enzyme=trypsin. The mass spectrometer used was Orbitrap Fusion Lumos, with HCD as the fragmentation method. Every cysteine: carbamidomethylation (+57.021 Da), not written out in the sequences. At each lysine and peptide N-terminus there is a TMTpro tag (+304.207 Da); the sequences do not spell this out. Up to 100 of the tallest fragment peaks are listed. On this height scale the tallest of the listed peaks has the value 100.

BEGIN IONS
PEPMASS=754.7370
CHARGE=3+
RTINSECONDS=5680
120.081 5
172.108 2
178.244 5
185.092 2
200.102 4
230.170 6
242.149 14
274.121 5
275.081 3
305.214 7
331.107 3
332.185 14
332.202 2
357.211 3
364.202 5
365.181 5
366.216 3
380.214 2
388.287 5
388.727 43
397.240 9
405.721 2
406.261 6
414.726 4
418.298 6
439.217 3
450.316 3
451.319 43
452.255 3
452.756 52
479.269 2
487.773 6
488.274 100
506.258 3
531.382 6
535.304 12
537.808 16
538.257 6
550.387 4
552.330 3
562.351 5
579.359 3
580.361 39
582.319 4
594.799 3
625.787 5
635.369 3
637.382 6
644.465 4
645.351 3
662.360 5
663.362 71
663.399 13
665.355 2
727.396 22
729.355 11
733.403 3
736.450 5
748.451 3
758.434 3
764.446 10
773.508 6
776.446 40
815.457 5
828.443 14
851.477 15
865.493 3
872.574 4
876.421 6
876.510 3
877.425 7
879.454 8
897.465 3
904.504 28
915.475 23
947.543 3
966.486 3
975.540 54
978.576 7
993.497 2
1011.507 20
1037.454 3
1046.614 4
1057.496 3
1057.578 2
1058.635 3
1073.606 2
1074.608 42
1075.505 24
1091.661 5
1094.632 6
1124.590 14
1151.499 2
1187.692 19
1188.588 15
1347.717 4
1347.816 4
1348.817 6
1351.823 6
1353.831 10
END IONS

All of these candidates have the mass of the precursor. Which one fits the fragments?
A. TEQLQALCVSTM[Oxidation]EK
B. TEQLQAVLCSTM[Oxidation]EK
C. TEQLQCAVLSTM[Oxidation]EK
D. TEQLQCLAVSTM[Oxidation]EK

Candidate B. Count the b and y ions that match: 14 for A, 20 for B, 13 for C and 13 for D.

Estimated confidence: 0.99
Interpreted peaks: 172.108 is QA-CO internal; 200.102 is QA internal; 242.149 is QL internal; 274.121 is LC internal; 305.214 is tag ion; 332.202 is y(3)-CH4SO 2+; 364.202 is y(3) 2+; 405.721 is y(4)-H2O 2+; 406.261 is b(1); 414.726 is y(4) 2+; 451.319 is y(1); 506.258 is y(6)-CH4SO 2+; 535.304 is b(2); 538.257 is y(6) 2+; 562.351 is y(2)-H2O; 580.361 is y(2); 594.799 is y(7) 2+; 635.369 is a(3); 645.351 is b(3)-H2O; 663.362 is b(3); 663.399 is y(3)-CH4SO; 727.396 is y(3); 733.403 is precursor-CH4SO 3+; 748.451 is a(4); 758.434 is b(4)-H2O; 764.446 is y(4)-CH4SO; 776.446 is b(4); 828.443 is y(4); 851.477 is y(5)-CH4SO; 876.510 is a(5); 897.465 is y(5)-H2O; 904.504 is b(5); 915.475 is y(5); 947.543 is a(6); 975.540 is b(6); 1011.507 is y(6)-CH4SO; 1046.614 is a(7); 1057.496 is y(6)-H2O; 1057.578 is b(7)-NH3; 1074.608 is b(7); 1075.505 is y(6); 1124.590 is y(7)-CH4SO; 1187.692 is b(8); 1188.588 is y(7); 1347.717 is b(9)